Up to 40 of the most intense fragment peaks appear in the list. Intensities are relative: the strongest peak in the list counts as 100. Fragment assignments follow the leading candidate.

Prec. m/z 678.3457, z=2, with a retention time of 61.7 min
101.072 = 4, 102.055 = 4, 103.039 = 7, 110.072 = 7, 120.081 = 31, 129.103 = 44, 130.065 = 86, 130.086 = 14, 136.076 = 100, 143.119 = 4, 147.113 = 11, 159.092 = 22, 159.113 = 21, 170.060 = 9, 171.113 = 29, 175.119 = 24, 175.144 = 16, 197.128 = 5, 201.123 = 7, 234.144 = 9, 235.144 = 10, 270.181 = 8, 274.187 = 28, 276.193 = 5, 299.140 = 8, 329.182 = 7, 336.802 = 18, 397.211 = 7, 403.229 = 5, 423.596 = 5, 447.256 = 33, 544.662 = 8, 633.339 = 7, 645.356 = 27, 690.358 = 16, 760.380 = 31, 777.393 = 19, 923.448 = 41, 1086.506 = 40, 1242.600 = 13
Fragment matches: y1 +R = 175.12 | y2 +V = 274.19 | y3 +E = 403.23 | y5 +EI = 645.36 | y6 +D = 760.38 | y7 +Y = 923.45 | y8 +Y = 1086.51 | y10 +GV = 1242.60 | b2 +IG = 171.11 | b3 +V = 270.18 | a2 = 143.12 | Imm-E = 102.06 | Imm-Y = 136.08
Putative peptide: IGVYYDEIEVR
Match probability: 99%
Modified residues: none
Molecular formula: C62H94N14O20
Calculated monoisotopic mass: 1354.6769 Da
Backbone bonds with an ion: 9 of 10
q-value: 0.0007
Neutral mass: 1354.677 Da
Order not fixed by the main ion series: E7-I8

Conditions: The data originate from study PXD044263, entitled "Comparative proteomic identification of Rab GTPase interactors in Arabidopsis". The sample was taken from Arabidopsis thaliana. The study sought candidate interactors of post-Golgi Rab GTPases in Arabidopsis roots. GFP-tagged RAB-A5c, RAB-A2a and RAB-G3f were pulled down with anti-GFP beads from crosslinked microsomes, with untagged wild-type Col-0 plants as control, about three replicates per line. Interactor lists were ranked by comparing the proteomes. Sample details: strain: Col-0; material: roots; treatment: naphthyl acetic acid; dose: 5 µM; time: 3 days after treatment (17 days growth); medium: 0.3x Murashige and Skoog, 1% sucrose, liquid; extract: anti-GFP co-immunoprecipitation of crosslinked microsomes. The sample was digested using trypsin. Mass spectrometer: Q Exactive.